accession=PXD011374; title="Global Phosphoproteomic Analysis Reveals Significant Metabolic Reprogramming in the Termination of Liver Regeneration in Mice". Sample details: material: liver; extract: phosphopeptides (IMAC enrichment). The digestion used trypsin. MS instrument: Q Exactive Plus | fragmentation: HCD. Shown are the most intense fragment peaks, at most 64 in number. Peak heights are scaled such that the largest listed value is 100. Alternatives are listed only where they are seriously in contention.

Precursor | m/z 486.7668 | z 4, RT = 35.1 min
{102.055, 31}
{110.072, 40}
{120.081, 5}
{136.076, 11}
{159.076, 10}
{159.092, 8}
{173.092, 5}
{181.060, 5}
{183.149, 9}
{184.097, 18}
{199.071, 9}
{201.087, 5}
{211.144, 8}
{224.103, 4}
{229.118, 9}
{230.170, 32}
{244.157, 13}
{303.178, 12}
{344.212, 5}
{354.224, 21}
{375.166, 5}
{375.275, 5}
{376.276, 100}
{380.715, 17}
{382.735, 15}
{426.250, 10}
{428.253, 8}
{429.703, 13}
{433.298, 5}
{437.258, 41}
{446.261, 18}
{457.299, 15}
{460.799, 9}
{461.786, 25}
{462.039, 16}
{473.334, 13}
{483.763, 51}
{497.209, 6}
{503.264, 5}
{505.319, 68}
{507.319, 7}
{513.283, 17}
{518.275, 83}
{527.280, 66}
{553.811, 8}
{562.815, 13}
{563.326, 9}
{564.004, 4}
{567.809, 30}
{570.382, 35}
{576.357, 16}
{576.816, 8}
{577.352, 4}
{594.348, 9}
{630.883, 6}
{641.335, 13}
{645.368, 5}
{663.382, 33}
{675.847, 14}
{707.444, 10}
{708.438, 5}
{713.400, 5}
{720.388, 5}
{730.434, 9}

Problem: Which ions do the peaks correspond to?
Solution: y1 +K(+229.16) (376.276), y2 +E (505.319), y3 +A (576.357), y4 +S (663.382), b1 +(+229.16)-N (344.212), b2 +I (457.299), b3 +I (570.382), b4 +H (707.444), b4²⁺ (354.224), b5²⁺ +G (382.735), b6²⁺ +S (426.250), b7²⁺ +D (483.763), b8²⁺ +S (527.280), b9²⁺ +V (576.816), b10²⁺ +E (641.335), y2-H2O²⁺ (244.157), b8-H2O²⁺ (518.275), b9-H2O²⁺ (567.809), b11-H2O²⁺ (675.847), internal SA (159.076), internal AE-CO (173.092), internal AE (201.087), internal VE (229.118), imm E (102.055), imm H (110.072), cleaved tag (230.170)

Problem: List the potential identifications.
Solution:
  (+229.16)-NIIHGSDSVESAEK(+229.16) | 99%

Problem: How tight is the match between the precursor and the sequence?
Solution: Theoretical m/z = 486.7664, thus error = +0.8 ppm.

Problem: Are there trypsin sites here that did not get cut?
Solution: None were missed.

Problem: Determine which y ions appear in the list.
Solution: y1, y2, y3 and y4.

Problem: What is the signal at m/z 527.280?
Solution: m/z 527.280 is b8²⁺: the first 8 residues (NIIHGSDS), charge 2+.